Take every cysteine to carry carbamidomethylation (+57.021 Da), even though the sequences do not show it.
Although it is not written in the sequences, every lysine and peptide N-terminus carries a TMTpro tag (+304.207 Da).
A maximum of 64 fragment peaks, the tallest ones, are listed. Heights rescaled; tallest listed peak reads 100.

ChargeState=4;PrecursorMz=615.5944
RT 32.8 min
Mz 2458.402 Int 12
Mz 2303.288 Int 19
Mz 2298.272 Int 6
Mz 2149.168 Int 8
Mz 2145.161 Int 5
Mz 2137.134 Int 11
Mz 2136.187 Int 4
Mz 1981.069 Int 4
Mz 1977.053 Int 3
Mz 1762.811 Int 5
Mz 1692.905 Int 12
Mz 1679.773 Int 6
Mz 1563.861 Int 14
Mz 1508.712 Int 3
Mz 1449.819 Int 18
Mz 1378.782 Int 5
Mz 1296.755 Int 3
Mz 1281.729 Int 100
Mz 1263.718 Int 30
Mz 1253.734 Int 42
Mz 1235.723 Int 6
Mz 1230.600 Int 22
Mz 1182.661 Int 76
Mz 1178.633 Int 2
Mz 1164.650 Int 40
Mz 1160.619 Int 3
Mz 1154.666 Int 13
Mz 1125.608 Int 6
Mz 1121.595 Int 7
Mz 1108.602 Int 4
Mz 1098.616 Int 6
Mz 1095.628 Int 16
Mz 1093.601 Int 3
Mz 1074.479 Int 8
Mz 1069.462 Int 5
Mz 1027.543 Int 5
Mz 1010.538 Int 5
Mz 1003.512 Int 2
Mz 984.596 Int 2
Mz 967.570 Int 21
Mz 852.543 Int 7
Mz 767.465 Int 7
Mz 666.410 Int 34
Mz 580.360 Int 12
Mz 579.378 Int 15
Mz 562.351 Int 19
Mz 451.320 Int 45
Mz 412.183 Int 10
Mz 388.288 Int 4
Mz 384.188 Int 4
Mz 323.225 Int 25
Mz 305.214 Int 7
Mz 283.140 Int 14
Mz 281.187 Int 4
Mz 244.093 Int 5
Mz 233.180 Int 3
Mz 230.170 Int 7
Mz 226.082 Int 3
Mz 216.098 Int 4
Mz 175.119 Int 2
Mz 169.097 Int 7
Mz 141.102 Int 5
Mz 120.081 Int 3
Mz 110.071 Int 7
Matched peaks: 141.102 (int(PA-CO)), 169.097 (int(PA)), 216.098 (int(QS)), 244.093 (int(DQ)), 283.140 (int(PAN)), 305.214 (tag ion), 412.183 (int(PANE)), 451.320 (y1+), 562.351 (y2-NH3+), 579.378 (y2+), 666.410 (y3+), 767.465 (y4+), 852.543 (b2+), 967.570 (b3+), 1010.538 (y6+), 1095.628 (b4+), 1154.666 (a5+), 1160.619 (y8-H2O+), 1164.650 (b5-H2O+), 1178.633 (y8+), 1182.661 (b5+), 1253.734 (a6+), 1263.718 (b6-H2O+), 1281.729 (b6+), 1378.782 (b7+), 1449.819 (b8+), 1563.861 (b9+), 1692.905 (b10+)
Assignment: KDDQSVPANETSQK
Est. probability: 0.99
PTMs: only the fixed ones
Elemental formula: C86[13C]21H178N22[15N]6O36
Precursor mass error: -0.0 ppm
Matched intensity: 71%
Protein match: Small ribosomal subunit protein mS31 (Mrps31, B0BN56)
Neutral mass: 2458.348 Da
Residues the ladder does not order: K1-D2

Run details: Material from Rattus norvegicus was analysed. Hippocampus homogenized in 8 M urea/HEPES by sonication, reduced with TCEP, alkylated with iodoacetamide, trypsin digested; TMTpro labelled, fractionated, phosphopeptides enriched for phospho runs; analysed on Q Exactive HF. The sample: material: hippocampus; time: young adult (8 weeks old at start); tmt mix: ethanol gavage and water gavage rats; fraction: 23. Digestion of the proteins employed trypsin. The experiment used Q Exactive HF as its mass spectrometer.